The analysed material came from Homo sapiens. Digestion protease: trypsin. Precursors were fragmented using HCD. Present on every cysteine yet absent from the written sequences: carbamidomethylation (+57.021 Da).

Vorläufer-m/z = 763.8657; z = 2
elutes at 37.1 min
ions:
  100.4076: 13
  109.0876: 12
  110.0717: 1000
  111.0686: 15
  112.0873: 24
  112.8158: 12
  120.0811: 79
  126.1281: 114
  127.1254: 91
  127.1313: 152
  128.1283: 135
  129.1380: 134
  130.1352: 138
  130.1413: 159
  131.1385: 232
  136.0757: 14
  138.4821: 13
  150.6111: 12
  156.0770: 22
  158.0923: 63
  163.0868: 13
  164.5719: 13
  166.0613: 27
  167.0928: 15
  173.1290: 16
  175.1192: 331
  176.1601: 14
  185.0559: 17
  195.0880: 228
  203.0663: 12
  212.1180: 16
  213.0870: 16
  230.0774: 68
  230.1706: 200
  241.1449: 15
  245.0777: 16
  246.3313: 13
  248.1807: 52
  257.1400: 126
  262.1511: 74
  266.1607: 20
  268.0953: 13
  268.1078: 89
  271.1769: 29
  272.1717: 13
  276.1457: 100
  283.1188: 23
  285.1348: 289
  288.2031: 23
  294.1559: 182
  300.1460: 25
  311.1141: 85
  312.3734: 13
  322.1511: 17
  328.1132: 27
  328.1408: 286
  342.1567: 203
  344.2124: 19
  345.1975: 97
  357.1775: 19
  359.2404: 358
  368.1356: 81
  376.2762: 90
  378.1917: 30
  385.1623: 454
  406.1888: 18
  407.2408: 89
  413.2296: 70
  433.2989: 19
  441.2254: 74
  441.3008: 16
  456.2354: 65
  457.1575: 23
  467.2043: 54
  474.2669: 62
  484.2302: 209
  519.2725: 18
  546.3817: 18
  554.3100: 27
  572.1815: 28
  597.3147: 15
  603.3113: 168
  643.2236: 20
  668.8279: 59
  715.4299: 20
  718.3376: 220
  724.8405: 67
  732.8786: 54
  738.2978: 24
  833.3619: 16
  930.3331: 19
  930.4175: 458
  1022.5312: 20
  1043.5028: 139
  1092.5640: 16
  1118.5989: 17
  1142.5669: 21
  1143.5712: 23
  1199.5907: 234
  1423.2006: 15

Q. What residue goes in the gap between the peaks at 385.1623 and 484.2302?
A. The separation is 99.0679, consistent with valine (V) at residue mass 99.0684.

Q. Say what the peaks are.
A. y1 +R (175.1192) | y2 +L (288.2031) | y3 +A (359.2404) | y4 +D (474.2669) | y5 +E (603.3113) | y6 +D (718.3376) | y7 +D (833.3619) | y8 +P (930.4175) | y9 +L (1043.5028) | y10 +V (1142.5669) | y11 +G (1199.5907) | y12^2+ +H (668.8279) | b2 +(+43.01)-FH (328.1408) | b3 +G (385.1623) | b4 +V (484.2302) | b5 +L (597.3147) | y1-17 (158.0923) | y2-17 (271.1769) | a1 (163.0868) | a2 (300.1460) | a4 (456.2354) | int(HG-28) (167.0928) | int(HG) (195.0880) | int(PD) (213.0870) | int(DE) (245.0777) | int(HGV) (294.1559) | int(PDD) (328.1132) | int(HGVL) (407.2408) | int(PDDE) (457.1575) | int(PDDED) (572.1815) | int(PDDEDA) (643.2236) | H immonium (110.0717) | R-17 immonium (112.0873) | F immonium (120.0811) | y10 isotope (1143.5712)

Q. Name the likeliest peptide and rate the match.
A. (+43.01)-FHGVLPDDEDALR
Confidence in the match: 0.99
Other candidates: none in contention

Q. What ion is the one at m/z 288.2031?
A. The peak at m/z 288.2031 is assigned to y2, which represents the last 2 residues (LR), charge 1+.

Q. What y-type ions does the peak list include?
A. y1, y2, y3, y4, y5, y6, y7, y8, y9, y10, y11 and y12.

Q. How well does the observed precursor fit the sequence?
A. Error in ppm: +0.5 (calculated m/z 763.8653).

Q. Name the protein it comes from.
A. Dystonin (DST, Q03001), residues 6947 to 6959.